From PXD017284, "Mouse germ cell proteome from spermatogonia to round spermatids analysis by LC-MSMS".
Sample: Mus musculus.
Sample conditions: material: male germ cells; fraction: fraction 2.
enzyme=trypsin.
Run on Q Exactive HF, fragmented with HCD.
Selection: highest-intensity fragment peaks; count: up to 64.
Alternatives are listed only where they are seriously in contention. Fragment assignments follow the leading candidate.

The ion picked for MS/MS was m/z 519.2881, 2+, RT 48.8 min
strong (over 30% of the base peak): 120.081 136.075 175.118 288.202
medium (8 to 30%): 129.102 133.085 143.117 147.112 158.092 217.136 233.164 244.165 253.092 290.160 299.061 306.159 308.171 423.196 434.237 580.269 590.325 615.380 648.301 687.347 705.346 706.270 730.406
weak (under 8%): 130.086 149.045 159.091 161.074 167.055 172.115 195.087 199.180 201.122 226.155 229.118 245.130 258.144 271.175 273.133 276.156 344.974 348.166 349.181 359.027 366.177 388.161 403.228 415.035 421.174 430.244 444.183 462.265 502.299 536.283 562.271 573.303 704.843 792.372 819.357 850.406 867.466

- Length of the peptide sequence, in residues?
  Residue count: 9.

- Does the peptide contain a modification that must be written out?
  No, none to report.

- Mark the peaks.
  a2 (143.117); y1-NH3 (158.092); y1 (175.118); y2-NH3 (271.175); y2 (288.202); b3-H2O (290.160); b3 (308.171); internal LHD (366.177); y3 (403.228); b4 (423.196); y7²⁺ (434.237); y4 (502.299); b5 (536.283); y5 (615.380); y6 (730.406); y7 (867.466)

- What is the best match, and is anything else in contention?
  GLHDLVDIR
ID confidence: 0.99

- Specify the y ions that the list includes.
  y1, y2, y3, y4, y5, y6 and y7.

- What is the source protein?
  Bromodomain-containing protein 8 (Brd8, Q8R3B7), residues 567 to 575.

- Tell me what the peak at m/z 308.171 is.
  Peak m/z 308.171 -> b3: the first 3 residues (GLH), charge 1+.